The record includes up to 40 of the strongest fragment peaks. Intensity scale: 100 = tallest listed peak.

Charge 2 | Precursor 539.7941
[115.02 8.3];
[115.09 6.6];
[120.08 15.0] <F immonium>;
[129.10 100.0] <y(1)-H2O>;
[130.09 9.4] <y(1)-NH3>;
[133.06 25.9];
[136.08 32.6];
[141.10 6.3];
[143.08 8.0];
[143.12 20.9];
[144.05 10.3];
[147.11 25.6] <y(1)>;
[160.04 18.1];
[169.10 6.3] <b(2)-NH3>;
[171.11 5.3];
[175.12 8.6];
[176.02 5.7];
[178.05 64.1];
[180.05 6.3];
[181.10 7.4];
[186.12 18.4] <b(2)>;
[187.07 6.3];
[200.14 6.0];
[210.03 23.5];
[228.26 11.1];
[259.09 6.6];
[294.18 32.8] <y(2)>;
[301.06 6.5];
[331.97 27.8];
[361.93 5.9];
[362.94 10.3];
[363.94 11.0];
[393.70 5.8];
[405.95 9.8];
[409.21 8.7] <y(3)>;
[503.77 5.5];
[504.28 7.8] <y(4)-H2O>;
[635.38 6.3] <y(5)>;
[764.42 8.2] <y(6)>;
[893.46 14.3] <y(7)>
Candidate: GKEELLDFK
Probability: 99%
Modifications: none
Elemental formula: C49H79N11O16
Precursor error: +2.8 ppm
Bond coverage: 6 of 8
Source protein: Sorting nexin (LOC112454183, A0A6J1PPG3)
Residues: 370-378
Neutral mass: 1077.574 Da

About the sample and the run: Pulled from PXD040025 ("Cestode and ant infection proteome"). Taxonomy: Temnothorax nylanderi. Haemolymph in ammonium bicarbonate, reduced (DTT), alkylated (iodoacetamide), LysC/trypsin digested, C18 StageTip; nanoLC 50 cm C18, 90 min gradient, Orbitrap Exploris 480 Top20 DDA with HCD. The protein sample was treated with trypsin for digestion. Fragmentation | HCD.